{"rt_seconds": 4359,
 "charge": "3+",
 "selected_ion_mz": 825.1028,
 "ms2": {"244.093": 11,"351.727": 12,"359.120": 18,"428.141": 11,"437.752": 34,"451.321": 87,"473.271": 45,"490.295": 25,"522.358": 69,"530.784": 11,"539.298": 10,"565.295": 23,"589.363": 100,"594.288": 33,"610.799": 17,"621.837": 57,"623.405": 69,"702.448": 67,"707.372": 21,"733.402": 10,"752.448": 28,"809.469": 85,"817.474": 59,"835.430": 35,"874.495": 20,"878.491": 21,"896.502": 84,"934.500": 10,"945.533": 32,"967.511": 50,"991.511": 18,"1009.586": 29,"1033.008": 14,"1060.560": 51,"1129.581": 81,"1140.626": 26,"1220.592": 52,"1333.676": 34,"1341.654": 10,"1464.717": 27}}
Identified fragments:
* 244.093 = internal DGA
* 359.120 = internal DGAD
* 451.321 = y1
* 473.271 = b2-17
* 490.295 = b2
* 522.358 = y2
* 589.363 = b3
* 623.405 = y3
* 702.448 = b4
* 707.372 = y10(2+)
* 752.448 = y4
* 809.469 = y5
* 817.474 = b5
* 874.495 = b6
* 878.491 = y6-18
* 896.502 = y6
* 945.533 = b7
* 1009.586 = y7
* 1060.560 = b8
* 1140.626 = y8
* 1220.592 = b9
* 1333.676 = b10
* 1464.717 = b11
Potential peptides:
1) (+304.21)-NAVLDGADC(+57.02)IMLSGETAK(+304.21)	secure
Chemical formula: C92[13C]14H179N23[15N]4O35S2 | Calculated mass: 2472.2849 Da | Explained intensity: 71% | Bond coverage: 16 of 17 | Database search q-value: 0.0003 | Precursor neutral mass: 2472.287 Da | Stretches of unproven order: N1-A2

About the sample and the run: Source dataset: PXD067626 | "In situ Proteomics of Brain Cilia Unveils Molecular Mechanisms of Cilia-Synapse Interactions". Sampled organism(s): Mus musculus. The sample: extract: streptavidin-enriched biotinylated proteins; fraction: fraction 5. Peptides were produced with trypsin as the protease. The data were collected using HCD fragmentation.